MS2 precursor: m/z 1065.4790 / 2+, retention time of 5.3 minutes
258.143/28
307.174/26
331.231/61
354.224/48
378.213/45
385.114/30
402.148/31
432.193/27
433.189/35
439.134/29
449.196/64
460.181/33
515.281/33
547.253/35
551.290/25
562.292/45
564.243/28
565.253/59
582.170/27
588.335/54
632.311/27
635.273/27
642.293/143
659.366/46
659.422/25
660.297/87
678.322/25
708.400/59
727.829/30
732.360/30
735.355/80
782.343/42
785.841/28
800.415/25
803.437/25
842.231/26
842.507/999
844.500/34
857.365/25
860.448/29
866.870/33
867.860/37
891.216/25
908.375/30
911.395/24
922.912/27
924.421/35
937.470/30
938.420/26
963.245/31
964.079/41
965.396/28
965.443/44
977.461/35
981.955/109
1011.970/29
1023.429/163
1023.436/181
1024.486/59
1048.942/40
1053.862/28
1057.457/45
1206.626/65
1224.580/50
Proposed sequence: ADVIYDC(cam)AGNNTTM(ox)EQAIK 90%
PTMs: carbamidomethylation on C7 and oxidation on M14
Formula: C87H140N24O34S2
Mass error: +1.4 ppm
Matched intensity: 9%
Protein: Alcohol dehydrogenase GroES domain protein (Cthe_0388, A3DCE7)
Protein's organism: Acetivibrio thermocellus
Ions assigned:
* 331.231 = y3
* 588.335 = y5
* 562.292 = b5
* 908.375 = b8
* 937.470 = y8
* 965.396 = b9
* 258.143 = a3
* 922.912 = y16^2+
* 857.365 = y15-H2O^2+

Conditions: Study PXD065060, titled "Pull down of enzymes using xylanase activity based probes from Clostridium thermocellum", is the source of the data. The sample analysed here came from Acetivibrio thermocellus DSM 2360. Sample details: strain: DSM 2360; material: secretome; medium: MTC medium with cellobiose. The digest was prepared with trypsin. What were the spectra measured on? timsTOF HT.